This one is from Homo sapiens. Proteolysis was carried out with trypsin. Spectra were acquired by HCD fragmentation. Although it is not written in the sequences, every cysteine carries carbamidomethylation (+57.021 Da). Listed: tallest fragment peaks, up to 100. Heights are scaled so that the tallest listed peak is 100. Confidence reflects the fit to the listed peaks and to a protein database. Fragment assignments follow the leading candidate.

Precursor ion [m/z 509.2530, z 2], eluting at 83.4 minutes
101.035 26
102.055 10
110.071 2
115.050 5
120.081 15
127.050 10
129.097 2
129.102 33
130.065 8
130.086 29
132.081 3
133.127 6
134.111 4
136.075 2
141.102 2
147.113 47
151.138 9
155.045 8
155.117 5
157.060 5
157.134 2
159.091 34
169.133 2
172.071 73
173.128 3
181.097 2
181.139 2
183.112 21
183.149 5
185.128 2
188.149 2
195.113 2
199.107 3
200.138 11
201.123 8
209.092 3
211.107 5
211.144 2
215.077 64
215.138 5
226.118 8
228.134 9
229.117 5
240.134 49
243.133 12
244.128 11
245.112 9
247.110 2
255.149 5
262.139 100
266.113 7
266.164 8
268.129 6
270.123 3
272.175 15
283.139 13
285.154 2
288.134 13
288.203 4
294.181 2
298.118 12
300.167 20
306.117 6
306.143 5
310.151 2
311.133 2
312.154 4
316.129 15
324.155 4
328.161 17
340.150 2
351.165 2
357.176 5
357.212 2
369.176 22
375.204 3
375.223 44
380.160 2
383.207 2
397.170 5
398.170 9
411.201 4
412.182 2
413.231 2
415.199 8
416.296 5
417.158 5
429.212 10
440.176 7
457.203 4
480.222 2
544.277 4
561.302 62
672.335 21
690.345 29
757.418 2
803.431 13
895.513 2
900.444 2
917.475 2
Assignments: y1 +K = 147.113, y2 +D = 262.139, y3 +L = 375.223, y4 +W = 561.302, y5 +E = 690.345, y6 +L = 803.431, y7 +N = 917.475, b1 +(carb)-G = 101.035, b2 +N = 215.077, b3 +L = 328.161, b4 +E = 457.203, y1-18 = 129.102, y1-17 = 130.086, y2-18 = 244.128, y2-17 = 245.112, y3-18 = 357.212, y4-17 = 544.277, y5-18 = 672.335, y7-17 = 900.444, b3-18 = 310.151, b3-17 = 311.133, b4-17 = 440.176, a3 = 300.167, a4 = 429.212, NL-28 internal = 200.138, LD-28 internal = 201.123, LE-28 internal = 215.138, NL internal = 228.134, LD internal = 229.117, LE internal = 243.133, EW-28 internal = 288.134, EW-18 internal = 298.118, EW internal = 316.129, NLE internal = 357.176, WLD internal = 415.199, immonium E = 102.055, immonium W = 159.091
Peptide: (carb)-GNLEWLDK
Match probability: 99%
Modifications: carbamylation on the N-terminus | Calculated monoisotopic mass: 1016.4927 Da | Explained intensity: 62% | Bonds covered: 7 of 7 | From protein: Vacuolar protein-sorting-associated protein 25 (VPS25, Q9BRG1) | Protein's organism: Homo sapiens | Precursor neutral mass: 1016.491 Da | Stretches of unproven order: none